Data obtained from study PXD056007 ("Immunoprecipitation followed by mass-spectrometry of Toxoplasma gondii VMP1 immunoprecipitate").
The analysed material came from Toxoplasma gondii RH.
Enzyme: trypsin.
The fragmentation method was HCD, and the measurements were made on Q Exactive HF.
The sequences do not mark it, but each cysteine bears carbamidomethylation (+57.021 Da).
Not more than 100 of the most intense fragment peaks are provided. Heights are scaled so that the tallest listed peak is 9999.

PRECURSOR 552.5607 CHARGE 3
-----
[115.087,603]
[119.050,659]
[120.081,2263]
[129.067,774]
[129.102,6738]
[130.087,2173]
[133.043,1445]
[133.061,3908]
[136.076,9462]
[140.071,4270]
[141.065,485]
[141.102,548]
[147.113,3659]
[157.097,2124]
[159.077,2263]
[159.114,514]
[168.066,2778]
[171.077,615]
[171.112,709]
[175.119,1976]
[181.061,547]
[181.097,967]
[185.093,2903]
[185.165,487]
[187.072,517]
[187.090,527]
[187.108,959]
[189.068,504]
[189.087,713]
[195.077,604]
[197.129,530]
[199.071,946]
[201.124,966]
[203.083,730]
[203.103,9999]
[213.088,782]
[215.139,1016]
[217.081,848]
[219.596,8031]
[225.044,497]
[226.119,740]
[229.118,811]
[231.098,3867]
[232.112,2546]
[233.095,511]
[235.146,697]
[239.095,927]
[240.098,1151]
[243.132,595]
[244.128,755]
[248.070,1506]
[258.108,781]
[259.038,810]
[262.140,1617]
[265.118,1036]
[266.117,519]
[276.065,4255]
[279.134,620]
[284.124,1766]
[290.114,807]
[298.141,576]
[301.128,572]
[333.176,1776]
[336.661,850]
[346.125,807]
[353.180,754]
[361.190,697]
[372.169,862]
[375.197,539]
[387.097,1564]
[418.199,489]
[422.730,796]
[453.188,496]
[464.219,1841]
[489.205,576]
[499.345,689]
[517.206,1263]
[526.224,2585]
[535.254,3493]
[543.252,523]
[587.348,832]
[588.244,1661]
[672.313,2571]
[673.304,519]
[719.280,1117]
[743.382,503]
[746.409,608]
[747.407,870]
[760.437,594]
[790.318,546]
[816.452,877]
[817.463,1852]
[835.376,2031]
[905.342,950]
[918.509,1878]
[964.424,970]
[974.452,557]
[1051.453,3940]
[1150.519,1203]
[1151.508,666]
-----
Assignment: TEDCVSEYHAMADK (0.99)
Elemental formula: C67H102N18O27S2
Precursor mass error: -0.0 ppm
Explained intensity: 42%
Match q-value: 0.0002
Protein's organism: Toxoplasma gondii
Order not shown by the fragments: T1-E2
Interpreted peaks: y1 at 147.113; y2 at 262.140; y3 at 333.176; y4 at 464.219; y5 at 535.254; y6 at 672.313; y6(2+) at 336.661; y7 at 835.376; y8 at 964.424; y9 at 1051.453; y9(2+) at 526.224; y10 at 1150.519; b2 at 231.098; b3 at 346.125; y1-H2O at 129.102; y1-NH3 at 130.087; y2-H2O at 244.128; b2-H2O at 213.088; a2 at 203.103; int(YHA) at 372.169; int(SEYH) at 517.206; imm C(cam) at 133.043; imm Y at 136.076